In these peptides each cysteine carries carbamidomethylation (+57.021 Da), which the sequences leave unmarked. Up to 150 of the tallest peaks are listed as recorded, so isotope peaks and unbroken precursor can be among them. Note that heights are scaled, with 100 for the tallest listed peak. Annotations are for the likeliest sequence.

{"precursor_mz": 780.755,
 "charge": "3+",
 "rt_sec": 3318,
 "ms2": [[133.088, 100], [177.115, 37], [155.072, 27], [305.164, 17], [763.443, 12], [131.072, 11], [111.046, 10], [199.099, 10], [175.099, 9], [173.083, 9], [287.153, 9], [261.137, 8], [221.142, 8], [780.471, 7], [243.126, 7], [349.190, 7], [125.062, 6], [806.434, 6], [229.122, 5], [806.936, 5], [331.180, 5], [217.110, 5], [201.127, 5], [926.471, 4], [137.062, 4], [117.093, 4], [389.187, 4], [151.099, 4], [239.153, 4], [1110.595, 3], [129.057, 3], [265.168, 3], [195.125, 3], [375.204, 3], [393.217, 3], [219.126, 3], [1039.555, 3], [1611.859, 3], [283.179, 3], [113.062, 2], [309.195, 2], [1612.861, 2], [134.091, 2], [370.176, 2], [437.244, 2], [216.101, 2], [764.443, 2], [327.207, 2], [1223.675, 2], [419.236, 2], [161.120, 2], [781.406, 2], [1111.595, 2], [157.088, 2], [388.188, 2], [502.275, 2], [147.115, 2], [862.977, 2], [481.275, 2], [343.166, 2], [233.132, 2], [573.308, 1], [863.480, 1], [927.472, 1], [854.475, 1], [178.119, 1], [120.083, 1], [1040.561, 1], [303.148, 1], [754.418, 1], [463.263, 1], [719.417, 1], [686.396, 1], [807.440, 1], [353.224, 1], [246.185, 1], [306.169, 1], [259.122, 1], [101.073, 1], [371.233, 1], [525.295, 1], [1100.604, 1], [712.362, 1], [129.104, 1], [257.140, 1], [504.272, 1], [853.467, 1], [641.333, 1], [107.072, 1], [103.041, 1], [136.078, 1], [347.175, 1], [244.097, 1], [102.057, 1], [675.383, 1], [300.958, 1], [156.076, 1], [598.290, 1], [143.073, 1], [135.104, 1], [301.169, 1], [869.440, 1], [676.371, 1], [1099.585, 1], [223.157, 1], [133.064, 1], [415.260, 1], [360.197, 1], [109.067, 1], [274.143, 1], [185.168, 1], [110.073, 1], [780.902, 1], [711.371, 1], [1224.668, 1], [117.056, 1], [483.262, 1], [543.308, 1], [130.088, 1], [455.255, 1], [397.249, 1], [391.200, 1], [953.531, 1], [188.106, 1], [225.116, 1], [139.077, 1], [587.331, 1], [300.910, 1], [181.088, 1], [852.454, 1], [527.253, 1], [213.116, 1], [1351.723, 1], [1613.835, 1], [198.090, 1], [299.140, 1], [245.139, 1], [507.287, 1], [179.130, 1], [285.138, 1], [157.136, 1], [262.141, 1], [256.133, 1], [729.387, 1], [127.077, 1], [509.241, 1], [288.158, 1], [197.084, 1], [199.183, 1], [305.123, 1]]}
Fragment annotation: imm Q (101.073), imm E (102.057), imm H (110.073), y1-H2O (129.104), y1-NH3 (130.088), imm Y (136.078), y1 (147.115), a2 (201.127), b2 (229.122), y2 (246.185), b3 (343.166), y4 (504.272), b5-H2O (527.253), b6-H2O (598.290), y5 (641.333), y12++ (676.371), b7-H2O (711.371), b7-NH3 (712.362), b7 (729.387), y6 (754.418), y14++ (806.434), y14++ isotope (806.936), y14++ 2nd isotope (807.440), y15++ (862.977), y15++ isotope (863.480), y8 (926.471), y8 isotope (927.472), y9 (1039.555), y9 isotope (1040.561), y10 (1110.595), y10 isotope (1111.595), y11 (1223.675), y14 (1611.859), y14 isotope (1612.861)
Assignment: VENTTAIPYQLALGDLHEEVK, probability 0.90
Elemental formula: C104H166N26O35
Calculated mass: 2339.2009 Da
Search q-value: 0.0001
Precursor neutral mass: 2339.243 Da
Residues whose order the peaks leave open: V1-E2, T4-A6, P8-Y9, G14-D15

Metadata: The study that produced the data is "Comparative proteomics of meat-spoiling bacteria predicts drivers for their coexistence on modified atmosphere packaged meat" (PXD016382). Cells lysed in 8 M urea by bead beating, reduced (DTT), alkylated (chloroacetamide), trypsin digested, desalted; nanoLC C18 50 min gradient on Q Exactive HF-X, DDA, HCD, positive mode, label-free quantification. Sample conditions: material: bacterial cells; medium: meat simulation medium; time: exponential growth phase. Digestion was done with trypsin. Precursors were fragmented using HCD; instrument: Q Exactive HF-X.